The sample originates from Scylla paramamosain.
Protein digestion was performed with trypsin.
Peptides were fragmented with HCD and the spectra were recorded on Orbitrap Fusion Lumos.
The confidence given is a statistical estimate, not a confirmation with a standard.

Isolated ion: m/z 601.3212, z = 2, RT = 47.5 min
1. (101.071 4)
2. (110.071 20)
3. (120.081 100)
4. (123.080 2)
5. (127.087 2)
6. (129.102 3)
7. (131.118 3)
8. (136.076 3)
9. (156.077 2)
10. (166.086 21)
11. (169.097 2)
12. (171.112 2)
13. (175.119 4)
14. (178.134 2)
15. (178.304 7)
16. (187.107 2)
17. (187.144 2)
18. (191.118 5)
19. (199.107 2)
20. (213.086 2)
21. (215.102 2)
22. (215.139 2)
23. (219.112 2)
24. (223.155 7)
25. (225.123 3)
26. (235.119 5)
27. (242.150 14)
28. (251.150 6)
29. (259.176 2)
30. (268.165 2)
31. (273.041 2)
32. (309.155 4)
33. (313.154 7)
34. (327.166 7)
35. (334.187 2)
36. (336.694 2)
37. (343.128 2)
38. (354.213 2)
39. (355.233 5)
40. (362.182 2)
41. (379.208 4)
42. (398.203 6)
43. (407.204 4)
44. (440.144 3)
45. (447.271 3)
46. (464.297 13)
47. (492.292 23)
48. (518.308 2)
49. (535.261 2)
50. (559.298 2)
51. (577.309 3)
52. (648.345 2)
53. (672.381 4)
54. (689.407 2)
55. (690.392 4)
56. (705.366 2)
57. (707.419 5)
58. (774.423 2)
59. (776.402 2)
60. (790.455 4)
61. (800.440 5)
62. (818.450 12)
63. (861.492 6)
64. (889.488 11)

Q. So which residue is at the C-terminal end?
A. Phenylalanine, symbol F.

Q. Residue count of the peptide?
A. 10 amino acid residues.

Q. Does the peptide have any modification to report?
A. None.

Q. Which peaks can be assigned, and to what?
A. 166.086 (y1 +F); 313.154 (y2 +F); 242.150 (b2 +LQ); 355.233 (b3 +L); 492.292 (b4 +H); 690.392 (b6 +PT); 818.450 (b7 +Q); 889.488 (b8 +A); 225.123 (b2-NH3); 672.381 (b6-H2O); 336.694 (b6-H2O^2); 800.440 (b7-H2O); 464.297 (a4); 790.455 (a7); 861.492 (a8); 171.112 (internal-PT-CO); 191.118 (internal-AF-CO); 199.107 (internal-PT); 219.112 (internal-AF); 223.155 (internal-LH-CO); 235.119 (internal-HP); 251.150 (internal-LH); 309.155 (internal-PTQ-H2O); 327.166 (internal-PTQ); 379.208 (internal-QLH); 398.203 (internal-PTQA); 101.071 (imm Q); 110.071 (imm H); 120.081 (imm F)

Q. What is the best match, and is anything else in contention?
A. LQLHPTQAFF (firm)

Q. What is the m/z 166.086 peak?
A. The signal at m/z 166.086 corresponds to y1, namely the last residue (F), charge 1+.

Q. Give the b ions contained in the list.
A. b2, b3, b4, b6, b7 and b8.

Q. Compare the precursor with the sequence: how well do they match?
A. From the calculated m/z, 601.3218, an error of -1.1 ppm follows.

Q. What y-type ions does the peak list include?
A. y1 and y2.